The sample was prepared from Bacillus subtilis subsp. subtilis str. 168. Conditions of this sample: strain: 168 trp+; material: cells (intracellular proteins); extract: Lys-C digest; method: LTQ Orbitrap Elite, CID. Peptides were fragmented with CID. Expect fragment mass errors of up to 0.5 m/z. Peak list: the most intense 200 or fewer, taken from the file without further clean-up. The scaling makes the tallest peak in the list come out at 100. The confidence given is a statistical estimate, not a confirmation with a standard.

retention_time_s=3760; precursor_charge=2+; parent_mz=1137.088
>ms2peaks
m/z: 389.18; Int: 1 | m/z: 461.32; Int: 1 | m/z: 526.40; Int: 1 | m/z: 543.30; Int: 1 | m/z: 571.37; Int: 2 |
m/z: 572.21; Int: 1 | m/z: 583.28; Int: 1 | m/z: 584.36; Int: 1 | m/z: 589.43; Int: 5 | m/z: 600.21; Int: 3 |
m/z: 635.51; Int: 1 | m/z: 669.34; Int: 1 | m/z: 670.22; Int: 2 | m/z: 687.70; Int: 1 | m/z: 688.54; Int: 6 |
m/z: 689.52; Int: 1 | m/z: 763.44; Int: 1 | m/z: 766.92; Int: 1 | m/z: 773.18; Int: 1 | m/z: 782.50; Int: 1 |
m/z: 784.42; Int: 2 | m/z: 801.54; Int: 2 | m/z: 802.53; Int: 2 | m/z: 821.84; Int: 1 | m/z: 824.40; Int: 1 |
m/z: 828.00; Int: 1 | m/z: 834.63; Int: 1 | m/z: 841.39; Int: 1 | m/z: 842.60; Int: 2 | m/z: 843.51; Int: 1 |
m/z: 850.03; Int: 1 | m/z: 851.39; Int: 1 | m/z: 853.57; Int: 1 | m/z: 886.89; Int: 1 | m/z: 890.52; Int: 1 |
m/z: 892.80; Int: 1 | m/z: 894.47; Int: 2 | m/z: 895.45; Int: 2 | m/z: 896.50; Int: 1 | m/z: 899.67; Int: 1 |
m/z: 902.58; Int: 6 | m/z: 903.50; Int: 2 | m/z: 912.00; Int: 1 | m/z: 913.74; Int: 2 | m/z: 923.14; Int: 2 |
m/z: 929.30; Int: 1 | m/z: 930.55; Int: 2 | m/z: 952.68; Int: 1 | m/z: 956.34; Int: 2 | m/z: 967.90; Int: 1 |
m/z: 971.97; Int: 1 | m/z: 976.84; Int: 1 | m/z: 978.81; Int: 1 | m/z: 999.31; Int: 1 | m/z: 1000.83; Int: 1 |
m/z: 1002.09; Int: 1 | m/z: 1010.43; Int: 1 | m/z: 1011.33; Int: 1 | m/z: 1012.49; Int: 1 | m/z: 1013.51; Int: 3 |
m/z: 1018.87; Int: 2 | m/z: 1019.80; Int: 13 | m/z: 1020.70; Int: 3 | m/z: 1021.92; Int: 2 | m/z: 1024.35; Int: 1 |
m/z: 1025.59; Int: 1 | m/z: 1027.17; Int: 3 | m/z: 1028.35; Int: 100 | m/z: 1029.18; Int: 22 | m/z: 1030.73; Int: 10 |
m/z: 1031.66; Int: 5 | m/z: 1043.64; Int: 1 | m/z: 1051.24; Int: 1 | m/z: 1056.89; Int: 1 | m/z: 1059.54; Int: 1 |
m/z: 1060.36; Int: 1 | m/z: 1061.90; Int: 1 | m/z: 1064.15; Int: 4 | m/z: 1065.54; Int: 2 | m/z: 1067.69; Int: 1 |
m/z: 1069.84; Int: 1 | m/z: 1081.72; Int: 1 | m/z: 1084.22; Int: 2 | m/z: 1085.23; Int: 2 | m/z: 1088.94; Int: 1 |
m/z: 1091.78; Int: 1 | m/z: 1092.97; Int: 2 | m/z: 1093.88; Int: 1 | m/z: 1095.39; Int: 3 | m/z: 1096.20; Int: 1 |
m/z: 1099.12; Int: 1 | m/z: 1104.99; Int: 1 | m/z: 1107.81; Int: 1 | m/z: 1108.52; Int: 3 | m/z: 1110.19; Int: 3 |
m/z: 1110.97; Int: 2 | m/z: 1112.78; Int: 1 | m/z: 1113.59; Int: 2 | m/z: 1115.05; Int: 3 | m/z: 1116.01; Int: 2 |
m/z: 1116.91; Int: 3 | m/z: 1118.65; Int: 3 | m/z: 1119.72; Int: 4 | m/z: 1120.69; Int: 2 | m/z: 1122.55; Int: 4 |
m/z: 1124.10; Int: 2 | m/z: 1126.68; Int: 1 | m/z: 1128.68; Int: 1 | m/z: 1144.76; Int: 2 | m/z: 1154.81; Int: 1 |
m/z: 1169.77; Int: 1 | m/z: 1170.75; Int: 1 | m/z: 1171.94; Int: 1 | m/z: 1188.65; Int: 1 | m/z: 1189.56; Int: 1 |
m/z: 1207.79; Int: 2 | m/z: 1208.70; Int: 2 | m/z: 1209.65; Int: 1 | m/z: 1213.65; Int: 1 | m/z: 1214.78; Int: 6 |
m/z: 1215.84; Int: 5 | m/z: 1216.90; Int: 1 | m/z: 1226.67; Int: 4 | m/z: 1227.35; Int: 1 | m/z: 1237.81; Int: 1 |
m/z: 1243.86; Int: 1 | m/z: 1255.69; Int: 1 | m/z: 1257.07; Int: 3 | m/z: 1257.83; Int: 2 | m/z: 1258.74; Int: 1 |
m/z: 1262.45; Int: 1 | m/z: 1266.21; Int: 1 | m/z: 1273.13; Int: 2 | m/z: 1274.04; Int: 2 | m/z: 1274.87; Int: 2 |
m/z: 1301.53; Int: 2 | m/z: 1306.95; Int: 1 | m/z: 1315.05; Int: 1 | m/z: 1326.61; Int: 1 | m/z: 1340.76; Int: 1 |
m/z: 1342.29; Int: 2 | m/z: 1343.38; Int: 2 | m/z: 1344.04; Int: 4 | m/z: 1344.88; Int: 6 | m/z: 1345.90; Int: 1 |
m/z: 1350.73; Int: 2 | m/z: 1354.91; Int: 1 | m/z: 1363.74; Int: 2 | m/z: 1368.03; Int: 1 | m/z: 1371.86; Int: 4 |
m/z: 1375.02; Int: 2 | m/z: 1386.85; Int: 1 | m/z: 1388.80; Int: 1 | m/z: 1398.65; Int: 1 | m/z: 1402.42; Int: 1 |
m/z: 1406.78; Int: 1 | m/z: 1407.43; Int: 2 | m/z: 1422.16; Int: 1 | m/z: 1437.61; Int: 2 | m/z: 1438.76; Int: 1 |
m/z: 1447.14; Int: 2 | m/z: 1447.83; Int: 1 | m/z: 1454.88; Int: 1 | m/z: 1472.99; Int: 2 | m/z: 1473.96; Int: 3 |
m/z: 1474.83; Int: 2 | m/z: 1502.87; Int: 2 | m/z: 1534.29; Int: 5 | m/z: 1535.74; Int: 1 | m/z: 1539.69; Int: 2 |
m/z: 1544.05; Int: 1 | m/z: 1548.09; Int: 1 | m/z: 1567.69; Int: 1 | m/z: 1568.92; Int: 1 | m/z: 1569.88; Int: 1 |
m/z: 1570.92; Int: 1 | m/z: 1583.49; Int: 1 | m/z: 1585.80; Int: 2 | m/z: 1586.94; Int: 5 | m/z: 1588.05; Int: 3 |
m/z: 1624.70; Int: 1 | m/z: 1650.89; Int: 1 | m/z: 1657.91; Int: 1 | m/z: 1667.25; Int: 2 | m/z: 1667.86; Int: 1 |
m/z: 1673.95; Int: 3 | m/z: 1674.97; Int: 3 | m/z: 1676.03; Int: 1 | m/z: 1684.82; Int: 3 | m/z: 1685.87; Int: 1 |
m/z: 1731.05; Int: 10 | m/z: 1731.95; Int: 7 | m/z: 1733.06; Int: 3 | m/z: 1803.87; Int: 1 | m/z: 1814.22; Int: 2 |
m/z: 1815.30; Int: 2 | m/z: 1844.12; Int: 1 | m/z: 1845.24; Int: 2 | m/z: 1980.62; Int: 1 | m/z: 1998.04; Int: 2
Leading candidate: FAPNLGSNEEALQTIVEAIEK
Reliability: 99%
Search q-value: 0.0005
Cleavage: one end was not made by the enzyme
Order taken from the database: F1-A2, P3-L5, N8-E9, A11-L12, T14-I15, E17-K21
Fragment matches:
y(5)	589.43
y(6)	688.54
y(6) M+1	689.52
b(8)-NH3	784.42
b(9)	930.55
y(19)^2+	1028.35
y(9)	1030.73
y(11)	1214.78
y(11) M+1	1215.84
b(12)-NH3	1226.67
b(13)	1371.86
y(14)	1586.94
y(14) M+1	1588.05
y(15)	1673.95
y(15) M+1	1674.97
y(16)	1731.05
y(16) M+1	1731.95